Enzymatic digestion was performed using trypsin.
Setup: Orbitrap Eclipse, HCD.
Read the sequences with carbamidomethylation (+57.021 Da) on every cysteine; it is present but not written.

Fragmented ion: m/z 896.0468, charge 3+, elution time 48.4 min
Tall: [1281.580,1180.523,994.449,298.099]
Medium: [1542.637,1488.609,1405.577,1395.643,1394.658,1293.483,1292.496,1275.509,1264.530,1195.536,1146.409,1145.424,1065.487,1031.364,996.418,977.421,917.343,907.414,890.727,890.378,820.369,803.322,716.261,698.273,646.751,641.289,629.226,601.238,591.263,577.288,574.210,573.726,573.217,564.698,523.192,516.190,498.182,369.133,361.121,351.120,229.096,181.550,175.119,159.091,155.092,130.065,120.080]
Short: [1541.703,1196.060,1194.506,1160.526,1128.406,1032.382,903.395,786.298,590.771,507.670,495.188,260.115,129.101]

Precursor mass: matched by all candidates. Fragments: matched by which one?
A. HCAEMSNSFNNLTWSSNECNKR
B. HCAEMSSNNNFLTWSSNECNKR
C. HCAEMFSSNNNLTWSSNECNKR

B, namely HCAEMSSNNNFLTWSSNECNKR. The b and y ion matches total 19 for A, 24 for B and 18 for C.

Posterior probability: 99%
Marked peaks:
y10	1281.580
y8	994.449
y9	1180.523
b2	298.099
y7	907.414
b5	629.226
b4	498.182
Imm-F	120.080
y11	1394.658
Imm-W	159.091
y1	175.119
b11(2+)	646.751
b10	1145.424
b10(2+)	573.217
b15(2+)	890.378
y6	820.369
b6	716.261
y4	577.288
b9	1031.364
b8	917.343
b11	1292.496
y10-NH3	1264.530
b9(2+)	516.190
y10(2+)	641.289
CAE internal	361.121
b12	1405.577
y8-NH3	977.421
b3	369.133
b3-H2O	351.120
b10-NH3(2+)	564.698
b13-H2O	1488.609
NN internal	229.096
b10-NH3	1128.406
y9(2+)	590.771
y12	1541.703
b9-NH3(2+)	507.670